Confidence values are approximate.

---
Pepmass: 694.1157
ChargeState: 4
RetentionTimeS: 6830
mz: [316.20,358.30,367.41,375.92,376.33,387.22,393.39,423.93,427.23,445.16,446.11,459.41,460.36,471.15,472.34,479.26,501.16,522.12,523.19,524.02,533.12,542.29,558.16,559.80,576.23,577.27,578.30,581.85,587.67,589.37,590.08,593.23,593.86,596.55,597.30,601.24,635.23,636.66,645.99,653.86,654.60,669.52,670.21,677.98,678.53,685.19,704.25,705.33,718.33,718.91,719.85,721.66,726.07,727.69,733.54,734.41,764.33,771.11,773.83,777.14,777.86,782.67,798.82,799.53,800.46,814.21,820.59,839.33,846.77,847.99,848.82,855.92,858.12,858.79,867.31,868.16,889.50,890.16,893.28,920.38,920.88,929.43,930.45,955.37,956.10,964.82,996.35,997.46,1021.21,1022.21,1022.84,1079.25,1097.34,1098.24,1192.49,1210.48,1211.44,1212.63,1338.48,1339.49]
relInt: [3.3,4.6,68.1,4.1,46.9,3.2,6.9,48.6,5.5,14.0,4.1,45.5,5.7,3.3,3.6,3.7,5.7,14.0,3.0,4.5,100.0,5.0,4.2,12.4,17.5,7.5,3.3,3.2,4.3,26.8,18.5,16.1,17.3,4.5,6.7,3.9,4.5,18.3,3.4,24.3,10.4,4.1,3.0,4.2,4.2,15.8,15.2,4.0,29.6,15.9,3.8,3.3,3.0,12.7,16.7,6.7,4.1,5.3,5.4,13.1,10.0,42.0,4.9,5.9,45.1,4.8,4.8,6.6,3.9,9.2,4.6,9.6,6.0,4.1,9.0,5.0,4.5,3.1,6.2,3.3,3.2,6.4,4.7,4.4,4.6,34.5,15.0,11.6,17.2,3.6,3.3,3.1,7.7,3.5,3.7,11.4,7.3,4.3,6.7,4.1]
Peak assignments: y1 at 376.33, y2 at 733.54, y2²⁺ at 367.41, y3²⁺ at 423.93, y4²⁺ at 459.41, y5²⁺ at 533.12, y6²⁺ at 589.37, y7²⁺ at 653.86, y8²⁺ at 718.33, y9²⁺ at 782.67, y9³⁺ at 522.12, y10³⁺ at 559.80, y11²⁺ at 889.50, y12³⁺ at 636.66, y15³⁺ at 777.14, b3 at 316.20, b4 at 445.16, b5 at 576.23, b6 at 704.25, b7 at 867.31, b8 at 996.35, b9 at 1097.34, b10 at 1210.48, b11 at 1338.48, b13²⁺ at 798.82, b16²⁺ at 964.82, b17²⁺ at 1021.21, b5-H2O at 558.16, b10-H2O at 1192.49, b4 isotope at 446.11, b5 isotope at 577.27, b6 isotope at 705.33, b7 isotope at 868.16, b8 isotope at 997.46, b9 isotope at 1098.24, b10 isotope at 1211.44, b11 isotope at 1339.49
Sequence: SDLEMQYETLQEELM[Oxidation]ALK[TMT6plex]K[TMT6plex] [0.99]
Modifications: oxidation on M15, a TMT 6/10/11-plex tag on K18 and a TMT 6/10/11-plex tag on K19
Molecular formula: C115[13C]8H203N25[15N]2O40S2
Mass error: +0.2 ppm
Matched intensity: 64%
Stretches of unproven order: S1-L3

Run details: The specimen is from Paulinella chromatophora. Experimental condition: material: cells; channels: 10 differential centrifugation fractions plus whole cell lysate. For digestion, trypsin was used. Fragmentation: CID; instrument: Orbitrap Fusion Lumos. Low-resolution MS/MS; allow 0.5 m/z on fragment masses.